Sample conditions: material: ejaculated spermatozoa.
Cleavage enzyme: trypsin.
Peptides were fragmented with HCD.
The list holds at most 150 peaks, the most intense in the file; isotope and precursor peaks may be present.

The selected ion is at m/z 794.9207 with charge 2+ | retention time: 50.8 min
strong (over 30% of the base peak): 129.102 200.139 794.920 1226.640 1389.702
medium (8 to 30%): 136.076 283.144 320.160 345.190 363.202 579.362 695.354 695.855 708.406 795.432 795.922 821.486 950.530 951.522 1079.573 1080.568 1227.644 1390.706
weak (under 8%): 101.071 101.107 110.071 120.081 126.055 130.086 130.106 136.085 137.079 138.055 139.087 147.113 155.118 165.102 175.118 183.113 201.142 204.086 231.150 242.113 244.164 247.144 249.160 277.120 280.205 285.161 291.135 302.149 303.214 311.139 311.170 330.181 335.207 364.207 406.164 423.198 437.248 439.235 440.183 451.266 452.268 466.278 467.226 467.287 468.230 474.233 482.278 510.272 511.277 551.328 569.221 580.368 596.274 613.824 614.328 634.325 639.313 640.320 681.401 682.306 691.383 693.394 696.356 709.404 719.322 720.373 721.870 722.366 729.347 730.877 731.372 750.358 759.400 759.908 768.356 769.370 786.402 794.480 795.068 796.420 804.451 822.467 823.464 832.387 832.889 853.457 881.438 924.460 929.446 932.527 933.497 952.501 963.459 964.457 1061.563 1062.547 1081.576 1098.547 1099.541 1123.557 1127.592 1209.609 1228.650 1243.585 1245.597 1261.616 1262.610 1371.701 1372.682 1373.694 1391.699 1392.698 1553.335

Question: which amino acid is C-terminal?
Lysine, written K.

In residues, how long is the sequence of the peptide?
12 residues in total.

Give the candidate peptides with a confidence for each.
AKYFEELELYRK 99%

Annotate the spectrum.
101.107 -> imm K | 120.081 -> imm F | 129.102 -> y1-H2O | 130.086 -> y1-NH3 | 130.106 -> y1-H2O iso1 | 136.076 -> imm Y | 137.079 -> imm Y iso1 | 147.113 -> y1 | 183.113 -> b2-NH3 | 200.139 -> b2 | 201.142 -> b2 iso1 | 277.120 -> internal-FE | 283.144 -> internal-YF-CO | 303.214 -> y2 | 311.139 -> internal-YF | 335.207 -> a3 | 345.190 -> b3-H2O | 363.202 -> b3 | 364.207 -> b3 iso1 | 406.164 -> internal-FEE | 439.235 -> internal-KYF | 440.183 -> internal-YFE | 466.278 -> y3 | 482.278 -> a4 | 510.272 -> b4 | 511.277 -> b4 iso1 | 569.221 -> internal-YFEE | 579.362 -> y4 | 580.368 -> y4 iso1 | 613.824 -> y9 2+ | 614.328 -> y9 2+ iso1 | 639.313 -> b5 | 640.320 -> b5 iso1 | 691.383 -> y5-NH3 | 695.354 -> y10 2+ | 695.855 -> y10 2+ iso1 | 696.356 -> y10 2+ iso2 | 708.406 -> y5 | 709.404 -> y5 iso1 | 721.870 -> b11 2+ | 722.366 -> b11 2+ iso1 | 759.400 -> y11 2+ | 759.908 -> y11 2+ iso1 | 768.356 -> b6 | 786.402 -> precursor-NH3 2+ | 794.920 -> precursor 2+ | 821.486 -> y6 | 881.438 -> b7 | 932.527 -> y7-H2O | 933.497 -> y7-NH3 | 950.530 -> y7 | 1061.563 -> y8-H2O | 1062.547 -> y8-NH3 | 1079.573 -> y8 | 1080.568 -> y8 iso1 | 1081.576 -> y8 iso2 | 1123.557 -> b9 | 1209.609 -> y9-NH3 | 1226.640 -> y9 | 1227.644 -> y9 iso1 | 1228.650 -> y9 iso2 | 1371.701 -> y10-H2O | 1372.682 -> y10-NH3 | 1373.694 -> y10-NH3 iso1 | 1389.702 -> y10 | 1390.706 -> y10 iso1 | 1391.699 -> y10 iso2 | 1392.698 -> y10 iso3

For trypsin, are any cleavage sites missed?
Uncut after K2 and R11; total 2.

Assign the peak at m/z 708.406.
The signal at m/z 708.406 is annotated y5: the last 5 residues (ELYRK), charge 1+.